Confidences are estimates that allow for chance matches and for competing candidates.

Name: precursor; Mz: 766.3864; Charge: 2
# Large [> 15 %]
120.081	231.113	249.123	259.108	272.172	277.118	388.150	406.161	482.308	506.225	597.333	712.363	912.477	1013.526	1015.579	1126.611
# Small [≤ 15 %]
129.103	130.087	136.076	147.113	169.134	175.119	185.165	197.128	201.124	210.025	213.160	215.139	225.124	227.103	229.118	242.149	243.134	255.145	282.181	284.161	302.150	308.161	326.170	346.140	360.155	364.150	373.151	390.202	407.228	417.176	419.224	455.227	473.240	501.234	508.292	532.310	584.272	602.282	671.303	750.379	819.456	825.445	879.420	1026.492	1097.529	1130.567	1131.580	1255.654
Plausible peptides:
  EFELTSLDDPIPR: 0.70
  EFELTSIDDPIPR: 0.25
Leucine and isoleucine cannot be told apart here.
Observed mass: 1530.758 Da
Interpreted peaks (best match):
482.308	y4
277.118	b2
1013.526	y9
249.123	a2
912.477	y8
120.081	imm(F)
272.172	y2
259.108	b2-H2O
388.150	b3-H2O
1126.611	y10
406.161	b3
712.363	y6
597.333	y5
215.139	int. LT
825.445	y7
243.134	int. EL
390.202	int. FEL
1255.654	y11
602.282	b5-H2O
255.145	y2-NH3
197.128	int. LT-H2O
326.170	int. DPI
175.119	y1
201.124	int. SL
501.234	b4-H2O
225.124	int. EL-H2O
229.118	int. LD

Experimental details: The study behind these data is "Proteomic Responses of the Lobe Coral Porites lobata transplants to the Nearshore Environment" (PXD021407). The sample analysed here came from Porites lobata. Reciprocal transplant experiment with lobe coral colonies from a polluted nearshore site and a less polluted offshore site, testing whether the populations are locally adapted. Fragments of three colonies per population were back- or cross-transplanted for 30 days (4 origin-by-site treatments) and the coral host proteome was compared. Sample details: material: coral fragment; extract: host S9 post-mitochondrial protein fraction, tryptic digest. Digestion protease: trypsin. The measurements used Q Exactive as the mass spectrometer and HCD for fragmentation.